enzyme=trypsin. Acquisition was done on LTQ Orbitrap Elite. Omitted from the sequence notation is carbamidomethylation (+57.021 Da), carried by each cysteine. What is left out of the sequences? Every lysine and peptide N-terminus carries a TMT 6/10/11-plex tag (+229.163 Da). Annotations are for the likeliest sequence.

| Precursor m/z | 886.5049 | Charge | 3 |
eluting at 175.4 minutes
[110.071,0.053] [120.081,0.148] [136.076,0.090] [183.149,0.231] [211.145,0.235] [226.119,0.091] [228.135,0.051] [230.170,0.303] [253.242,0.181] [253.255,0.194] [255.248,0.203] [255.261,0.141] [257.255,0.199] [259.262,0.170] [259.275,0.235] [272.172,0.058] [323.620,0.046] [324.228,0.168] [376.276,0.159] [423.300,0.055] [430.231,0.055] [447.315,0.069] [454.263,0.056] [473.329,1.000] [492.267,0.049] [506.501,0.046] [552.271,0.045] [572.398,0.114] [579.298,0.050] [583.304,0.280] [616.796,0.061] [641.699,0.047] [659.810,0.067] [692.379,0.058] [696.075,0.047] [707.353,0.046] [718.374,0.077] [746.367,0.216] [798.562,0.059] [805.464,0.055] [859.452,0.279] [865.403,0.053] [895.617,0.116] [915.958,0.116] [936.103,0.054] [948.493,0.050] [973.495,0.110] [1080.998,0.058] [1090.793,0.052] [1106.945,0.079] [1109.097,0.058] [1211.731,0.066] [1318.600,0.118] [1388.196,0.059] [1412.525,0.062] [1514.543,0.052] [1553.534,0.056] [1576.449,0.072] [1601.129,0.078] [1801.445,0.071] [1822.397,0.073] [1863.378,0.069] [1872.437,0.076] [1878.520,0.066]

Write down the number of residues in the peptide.
Residues: 19.

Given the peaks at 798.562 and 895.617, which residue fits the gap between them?
Gap 97.055: proline (P), residue mass 97.053.

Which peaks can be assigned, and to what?
  376.276 y1
  473.329 y2
  572.398 y3
  798.562 y5
  895.617 y6
  454.263 b2
  583.304 b3
  746.367 b4
  859.452 b5
  430.231 b5²⁺
  973.495 b6
  1318.600 b9
  659.810 b9²⁺
  707.353 b10-H2O²⁺
  718.374 a4
  324.228 internal PLL
  423.300 internal PLLV
  110.071 imm. H
  120.081 imm. F
  136.076 imm. Y
  230.170 tag ion

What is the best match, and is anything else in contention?
SHEYINEESLALFPLLVPK [confident, 99%]

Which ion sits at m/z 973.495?
Peak at m/z 973.495, assigned b6: the first 6 residues (SHEYIN), charge 1+.

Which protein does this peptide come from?
NADH dehydrogenase [ubiquinone] 1 alpha subcomplex assembly factor 3 (MGAL_10B055241, A0A8B6GN51), residues 84 to 102.

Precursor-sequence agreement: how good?
The computed m/z is 886.5033; the error is therefore +1.8 ppm.

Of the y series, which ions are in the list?
y1, y2, y3, y5 and y6.